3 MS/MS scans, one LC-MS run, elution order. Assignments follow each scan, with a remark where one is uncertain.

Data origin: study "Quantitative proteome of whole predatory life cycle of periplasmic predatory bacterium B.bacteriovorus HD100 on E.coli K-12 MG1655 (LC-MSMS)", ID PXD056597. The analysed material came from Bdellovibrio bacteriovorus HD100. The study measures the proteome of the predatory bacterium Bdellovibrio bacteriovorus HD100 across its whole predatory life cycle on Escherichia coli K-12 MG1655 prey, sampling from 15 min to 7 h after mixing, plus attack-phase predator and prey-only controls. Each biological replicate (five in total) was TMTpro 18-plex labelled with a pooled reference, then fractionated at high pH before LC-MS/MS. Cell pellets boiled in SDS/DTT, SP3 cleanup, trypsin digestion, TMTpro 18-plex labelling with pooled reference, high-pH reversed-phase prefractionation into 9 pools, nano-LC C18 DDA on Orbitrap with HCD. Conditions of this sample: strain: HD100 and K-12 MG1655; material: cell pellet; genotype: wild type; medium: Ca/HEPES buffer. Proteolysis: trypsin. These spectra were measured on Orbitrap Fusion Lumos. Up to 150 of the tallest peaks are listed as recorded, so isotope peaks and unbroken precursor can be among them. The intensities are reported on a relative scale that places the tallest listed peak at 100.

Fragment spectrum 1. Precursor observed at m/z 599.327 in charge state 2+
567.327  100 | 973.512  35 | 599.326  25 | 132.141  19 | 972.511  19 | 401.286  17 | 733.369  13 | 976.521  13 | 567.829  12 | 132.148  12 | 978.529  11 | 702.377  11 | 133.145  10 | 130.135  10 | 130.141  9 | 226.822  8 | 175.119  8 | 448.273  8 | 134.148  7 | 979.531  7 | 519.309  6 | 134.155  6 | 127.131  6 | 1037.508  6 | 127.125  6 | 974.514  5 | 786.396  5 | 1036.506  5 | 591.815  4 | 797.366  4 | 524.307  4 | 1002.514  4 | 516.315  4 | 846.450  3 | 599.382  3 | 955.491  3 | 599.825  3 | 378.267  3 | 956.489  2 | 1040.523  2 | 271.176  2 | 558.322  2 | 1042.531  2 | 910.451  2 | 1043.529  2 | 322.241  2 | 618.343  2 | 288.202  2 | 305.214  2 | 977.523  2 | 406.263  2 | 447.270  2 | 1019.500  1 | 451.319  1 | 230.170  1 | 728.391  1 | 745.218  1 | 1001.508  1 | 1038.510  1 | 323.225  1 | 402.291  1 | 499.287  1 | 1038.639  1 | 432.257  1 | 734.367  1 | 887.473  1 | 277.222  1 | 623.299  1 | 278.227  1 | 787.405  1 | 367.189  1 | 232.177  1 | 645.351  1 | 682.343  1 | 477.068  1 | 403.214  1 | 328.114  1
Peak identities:
175.12 → y1
288.20 → y2
401.29 → y3
516.32 → y4
645.35 → y5
406.26 → b1
682.34 → b3
797.37 → b4
910.45 → b5
271.18 → y2-17
499.29 → y4-17
728.39 → y6-64
618.34 → b3-64
733.37 → b4-64
846.45 → b5-64
378.27 → a1
567.33 → precursor-64^2+
599.33 → precursor^2+
305.21 → whole tag
127.13 → reporter
127.13 → reporter
130.14 → reporter
130.14 → reporter
132.14 → reporter
132.15 → reporter
133.15 → reporter
134.15 → reporter
134.16 → reporter
402.29 → y3 isotope
567.83 → precursor-64^2+ isotope
599.83 → precursor^2+ isotope
734.37 → b4-64 isotope
First choice: (+304.21)-TM(+15.99)EDILR, 0.70 or (+304.21)-TM(+15.99)EDLLR, 0.20

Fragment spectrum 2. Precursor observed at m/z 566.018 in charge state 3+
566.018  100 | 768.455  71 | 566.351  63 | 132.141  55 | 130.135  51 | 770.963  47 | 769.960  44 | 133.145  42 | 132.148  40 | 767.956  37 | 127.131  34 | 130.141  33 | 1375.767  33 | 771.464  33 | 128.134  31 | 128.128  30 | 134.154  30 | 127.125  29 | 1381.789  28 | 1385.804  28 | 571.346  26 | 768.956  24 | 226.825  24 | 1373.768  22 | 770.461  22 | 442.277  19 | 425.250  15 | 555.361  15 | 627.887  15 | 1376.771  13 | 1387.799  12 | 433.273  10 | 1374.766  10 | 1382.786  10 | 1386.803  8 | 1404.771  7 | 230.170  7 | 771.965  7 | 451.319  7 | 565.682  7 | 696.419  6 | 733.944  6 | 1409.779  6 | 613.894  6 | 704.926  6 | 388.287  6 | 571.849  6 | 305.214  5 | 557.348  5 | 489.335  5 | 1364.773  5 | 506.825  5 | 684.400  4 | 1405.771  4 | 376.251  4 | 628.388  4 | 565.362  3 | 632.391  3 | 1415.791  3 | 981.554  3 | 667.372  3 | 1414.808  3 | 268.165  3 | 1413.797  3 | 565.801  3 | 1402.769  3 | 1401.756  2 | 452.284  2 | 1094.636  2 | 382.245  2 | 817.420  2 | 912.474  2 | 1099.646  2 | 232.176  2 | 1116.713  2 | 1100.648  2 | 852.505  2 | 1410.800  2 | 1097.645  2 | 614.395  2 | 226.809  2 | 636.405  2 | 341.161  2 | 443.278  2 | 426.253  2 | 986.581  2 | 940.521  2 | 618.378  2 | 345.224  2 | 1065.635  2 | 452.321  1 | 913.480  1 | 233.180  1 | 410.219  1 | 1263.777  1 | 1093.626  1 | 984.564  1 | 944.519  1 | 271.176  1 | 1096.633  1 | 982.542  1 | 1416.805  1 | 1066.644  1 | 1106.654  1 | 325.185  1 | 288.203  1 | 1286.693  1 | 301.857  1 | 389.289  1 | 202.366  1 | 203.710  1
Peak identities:
288.20 → y2
345.22 → y3
442.28 → y4
555.36 → y5
684.40 → y6
1116.71 → y7
1263.78 → y8
632.39 → y8^2+
433.27 → b1
506.83 → b3^2+
571.35 → b4^2+
627.89 → b5^2+
704.93 → b7^2+
271.18 → y2-17
425.25 → y4-17
667.37 → y6-17
696.42 → b7-17^2+
566.02 → precursor^3+
268.17 → int. IPG
305.21 → whole tag
127.13 → reporter
127.13 → reporter
128.13 → reporter
128.13 → reporter
130.14 → reporter
130.14 → reporter
132.14 → reporter
132.15 → reporter
133.15 → reporter
134.15 → reporter
426.25 → y4-17 isotope
443.28 → y4 isotope
566.35 → precursor^3+ isotope
571.85 → b4^2+ isotope
628.39 → b5^2+ isotope
First choice: (+304.21)-QFK(+304.21)EIPGLR, 0.99
Formula: C66[13C]14H132N16[15N]4O19
Bond coverage: 7 of 8
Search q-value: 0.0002
From protein: Putative K(+)-stimulated pyrophosphate-energized sodium pump (ppa, Q6MMC1)

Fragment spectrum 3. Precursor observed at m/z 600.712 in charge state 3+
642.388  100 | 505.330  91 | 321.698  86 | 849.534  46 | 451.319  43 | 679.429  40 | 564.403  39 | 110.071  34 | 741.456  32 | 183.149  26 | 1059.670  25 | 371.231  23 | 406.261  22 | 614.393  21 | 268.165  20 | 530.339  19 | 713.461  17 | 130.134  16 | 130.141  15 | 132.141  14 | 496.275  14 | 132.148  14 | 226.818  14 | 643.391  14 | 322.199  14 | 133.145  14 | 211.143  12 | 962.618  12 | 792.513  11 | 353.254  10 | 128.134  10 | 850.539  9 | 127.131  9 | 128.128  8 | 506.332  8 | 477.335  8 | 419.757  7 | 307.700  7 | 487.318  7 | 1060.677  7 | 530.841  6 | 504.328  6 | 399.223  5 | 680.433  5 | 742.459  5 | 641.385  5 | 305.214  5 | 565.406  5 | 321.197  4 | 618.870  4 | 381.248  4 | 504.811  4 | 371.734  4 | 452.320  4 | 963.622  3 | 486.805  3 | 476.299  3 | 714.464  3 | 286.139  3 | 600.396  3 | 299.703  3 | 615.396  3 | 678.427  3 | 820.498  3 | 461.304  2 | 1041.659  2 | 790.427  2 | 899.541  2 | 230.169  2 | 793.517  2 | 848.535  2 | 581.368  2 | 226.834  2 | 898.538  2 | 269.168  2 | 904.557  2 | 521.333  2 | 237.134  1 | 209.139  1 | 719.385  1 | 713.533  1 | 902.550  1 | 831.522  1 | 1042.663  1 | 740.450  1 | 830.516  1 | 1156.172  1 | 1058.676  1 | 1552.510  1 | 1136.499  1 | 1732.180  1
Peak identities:
451.32 → y1
564.40 → y2
679.43 → y3
792.51 → y4
849.53 → y5
962.62 → y6
1059.67 → y7
530.34 → y7^2+
406.26 → b1
505.33 → b2
642.39 → b3
321.70 → b3^2+
741.46 → b4
371.23 → b4^2+
419.76 → b5^2+
476.30 → b6^2+
504.81 → b7^2+
618.87 → b9^2+
831.52 → y5-18
1041.66 → y7-18
521.33 → y7-18^2+
487.32 → b2-18
820.50 → b5-18
477.34 → a2
614.39 → a3
713.46 → a4
183.15 → int. PL-28
209.14 → int. VH-28
211.14 → int. PL
237.13 → int. VH
268.17 → int. PLG
286.14 → int. GLD
381.25 → int. PLGL
399.22 → int. LGLD
496.28 → int. PLGLD
110.07 → imm H
305.21 → whole tag
127.13 → reporter
128.13 → reporter
128.13 → reporter
130.13 → reporter
130.14 → reporter
132.14 → reporter
132.15 → reporter
133.15 → reporter
269.17 → int. PLG isotope
322.20 → b3^2+ isotope
371.73 → b4^2+ isotope
452.32 → y1 isotope
506.33 → b2 isotope
530.84 → y7^2+ isotope
565.41 → y2 isotope
615.40 → a3 isotope
643.39 → b3 isotope
680.43 → y3 isotope
714.46 → a4 isotope
742.46 → b4 isotope
793.52 → y4 isotope
850.54 → y5 isotope
963.62 → y6 isotope
1042.66 → y7-18 isotope
1060.68 → y7 isotope
First choice: (+304.21)-TVHVPLGLDLK(+304.21), 0.99
Formula: C71[13C]14H144N16[15N]4O21
Bond coverage: 10 of 10
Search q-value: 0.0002
From protein: Putative esterase (Bd1918, Q6MLT7)